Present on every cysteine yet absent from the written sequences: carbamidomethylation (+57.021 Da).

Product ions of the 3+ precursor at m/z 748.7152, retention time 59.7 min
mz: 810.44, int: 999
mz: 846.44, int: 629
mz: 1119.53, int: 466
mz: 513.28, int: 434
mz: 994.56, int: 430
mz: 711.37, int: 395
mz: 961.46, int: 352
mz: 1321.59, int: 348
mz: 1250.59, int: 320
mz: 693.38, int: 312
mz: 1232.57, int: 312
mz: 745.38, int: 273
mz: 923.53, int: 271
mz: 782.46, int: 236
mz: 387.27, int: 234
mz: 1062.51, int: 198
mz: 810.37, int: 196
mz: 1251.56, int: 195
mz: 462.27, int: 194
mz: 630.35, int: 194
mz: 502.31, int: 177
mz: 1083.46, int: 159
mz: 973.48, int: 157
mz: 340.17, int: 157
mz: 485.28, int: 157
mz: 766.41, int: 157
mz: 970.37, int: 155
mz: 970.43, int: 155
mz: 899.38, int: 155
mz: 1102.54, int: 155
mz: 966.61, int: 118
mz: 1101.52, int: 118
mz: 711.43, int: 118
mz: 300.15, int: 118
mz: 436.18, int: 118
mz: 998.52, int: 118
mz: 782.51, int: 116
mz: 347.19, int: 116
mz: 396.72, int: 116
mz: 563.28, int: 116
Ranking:
1. RAEGVPTVIAMGTDTDQDVLR (very high, 99%)
Monoisotopic mass: 2243.1216 Da; Precursor mass error: +1.0 ppm; Bonds covered: 13 of 20
Explained peaks: 340.17 -> b3-NH3+, 347.19 -> b7-H2O++, 387.27 -> y3+, 396.72 -> b8-H2O++, 462.27 -> b9++, 485.28 -> y4-NH3+, 502.31 -> y4+, 513.28 -> b5+, 630.35 -> y5+, 711.37 -> b7+, 745.38 -> y6+, 782.46 -> a8+, 810.44 -> b8+, 846.44 -> y7+, 923.53 -> b9+, 961.46 -> y8+, 994.56 -> b10+, 1062.51 -> y9+, 1101.52 -> y10-H2O+, 1119.53 -> y10+, 1232.57 -> y11-H2O+, 1321.59 -> y12+

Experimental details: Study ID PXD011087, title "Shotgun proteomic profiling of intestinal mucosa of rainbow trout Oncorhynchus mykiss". Sample from Oncorhynchus mykiss. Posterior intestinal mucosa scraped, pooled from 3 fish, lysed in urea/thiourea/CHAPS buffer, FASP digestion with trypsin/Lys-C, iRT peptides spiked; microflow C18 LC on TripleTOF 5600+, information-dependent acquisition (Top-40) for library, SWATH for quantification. Sample conditions: material: posterior intestinal mucosa; treatment: mock exposure (sterile tryptic soya broth); time: 3 days post exposure; extract: FASP tryptic digest. Digestion protease: trypsin. The instrument in this experiment was TripleTOF 5600.